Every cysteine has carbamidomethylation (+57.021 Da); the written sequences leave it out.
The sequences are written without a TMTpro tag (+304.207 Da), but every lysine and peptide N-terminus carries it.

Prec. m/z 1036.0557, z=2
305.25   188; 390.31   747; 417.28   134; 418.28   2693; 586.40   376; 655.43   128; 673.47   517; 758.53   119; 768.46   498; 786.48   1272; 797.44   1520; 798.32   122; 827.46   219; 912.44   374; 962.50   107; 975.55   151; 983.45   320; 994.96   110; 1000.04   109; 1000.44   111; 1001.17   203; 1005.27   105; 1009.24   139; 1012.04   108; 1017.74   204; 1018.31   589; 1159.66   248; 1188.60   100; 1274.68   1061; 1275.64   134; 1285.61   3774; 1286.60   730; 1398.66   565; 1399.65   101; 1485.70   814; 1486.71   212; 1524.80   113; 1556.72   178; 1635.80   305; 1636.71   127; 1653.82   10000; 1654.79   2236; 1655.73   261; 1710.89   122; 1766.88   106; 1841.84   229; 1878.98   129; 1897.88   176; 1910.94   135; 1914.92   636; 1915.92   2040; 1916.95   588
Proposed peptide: LPASLPFEDYSSVSVR
Confidence: 99%
Molecular formula: C88[13C]7H148N20[15N]2O29 | Monoisotopic mass: 2070.0958 Da | Mass error: +0.5 ppm | Precursor neutral mass: 2070.097 Da | Residues whose order the peaks leave open: P2-A3, P6-E8, Y10-S11, S12-V13, S14-R16
Peak annotations:
305.25   188 ?; 390.31   747 a1; 417.28   134 ?; 418.28   2693 b1; 586.40   376 b3; 655.43   128 b4-H2O; 673.47   517 b4; 758.53   119 ?; 768.46   498 b5-H2O; 786.48   1272 b5; 797.44   1520 y7; 798.32   122 y7 13C; 827.46   219 y15²⁺; 912.44   374 y8; 962.50   107 ?; 975.55   151 ?; 983.45   320 ?; 994.96   110 ?; 1000.04   109 ?; 1000.44   111 ?; 1001.17   203 ?; 1005.27   105 ?; 1009.24   139 ?; 1012.04   108 ?; 1017.74   204 ?; 1018.31   589 ?; 1159.66   248 b8; 1188.60   100 ?; 1274.68   1061 b9; 1275.64   134 b9 13C; 1285.61   3774 y11; 1286.60   730 y11 13C; 1398.66   565 y12; 1399.65   101 y12 13C; 1485.70   814 y13; 1486.71   212 y13 13C; 1524.80   113 b11; 1556.72   178 ?; 1635.80   305 y15-H2O; 1636.71   127 ?; 1653.82   10000 y15; 1654.79   2236 y15 13C; 1655.73   261 ?; 1710.89   122 b13; 1766.88   106 ?; 1841.84   229 ?; 1878.98   129 b15-H2O; 1897.88   176 ?; 1910.94   135 ?; 1914.92   636 ?; 1915.92   2040 ?; 1916.95   588 ?

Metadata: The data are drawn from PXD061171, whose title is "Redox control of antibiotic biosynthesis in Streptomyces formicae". Source organism: Streptomyces formicae. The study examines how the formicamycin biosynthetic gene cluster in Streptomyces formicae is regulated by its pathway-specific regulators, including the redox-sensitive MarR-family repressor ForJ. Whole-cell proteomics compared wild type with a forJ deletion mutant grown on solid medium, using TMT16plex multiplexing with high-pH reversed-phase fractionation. Biomass from SFM agar (5 days, cellophane) lysed in SDS, chloroform/methanol precipitation, trypsin digestion in SDC, TMT16plex labelling, pooled, high-pH reversed-phase fractionation, LC-MS/MS on Orbitrap Eclipse. Experimental condition: material: whole-cell biomass; medium: SFM agar; time: 5 days growth. Cleaved with trypsin. The measurements used Orbitrap Eclipse as the mass spectrometer and CID for fragmentation. The fragment scans are low resolution (about ±0.5 m/z).